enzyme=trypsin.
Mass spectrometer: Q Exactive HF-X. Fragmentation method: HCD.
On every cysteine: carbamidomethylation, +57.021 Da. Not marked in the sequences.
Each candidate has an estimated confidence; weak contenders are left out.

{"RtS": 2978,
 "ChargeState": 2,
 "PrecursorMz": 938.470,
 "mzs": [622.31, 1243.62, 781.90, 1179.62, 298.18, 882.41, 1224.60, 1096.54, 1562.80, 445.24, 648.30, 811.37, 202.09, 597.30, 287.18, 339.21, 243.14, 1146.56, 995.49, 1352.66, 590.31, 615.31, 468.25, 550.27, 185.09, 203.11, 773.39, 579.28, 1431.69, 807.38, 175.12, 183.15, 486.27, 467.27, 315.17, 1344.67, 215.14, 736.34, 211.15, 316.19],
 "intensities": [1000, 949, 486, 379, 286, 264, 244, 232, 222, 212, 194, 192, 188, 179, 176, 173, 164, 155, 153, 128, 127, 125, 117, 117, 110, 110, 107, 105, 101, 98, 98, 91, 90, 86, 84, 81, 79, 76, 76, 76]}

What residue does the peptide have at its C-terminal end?
Arginine, symbol R.

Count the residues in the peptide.
17 amino acid residues.

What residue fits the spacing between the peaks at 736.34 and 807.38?
The interval measures 71.04 and matches alanine (A), residue mass 71.04.

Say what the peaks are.
175.12 [y1], 185.09 [b2-H2O], 203.11 [b2], 215.14 [internal TL], 243.14 [internal LE], 298.18 [b3-H2O], 316.19 [b3], 445.24 [b4], 550.27 [y4], 590.31 [y11-CH4SO++], 597.30 [internal PELAAD], 615.31 [b6-H2O], 622.31 [y11++], 736.34 [y6], 807.38 [y7], 1146.56 [y10], 1179.62 [y11-CH4SO], 1243.62 [y11], 1344.67 [y12], 1431.69 [y13]

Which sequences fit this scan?
1. TTLESTPPELAADIM[+15.9949]DR (confidence 0.99)

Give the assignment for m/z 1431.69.
mz=1431.69; ion=y13; description=the last 13 residues (STPPELAADIMDR), charge 1+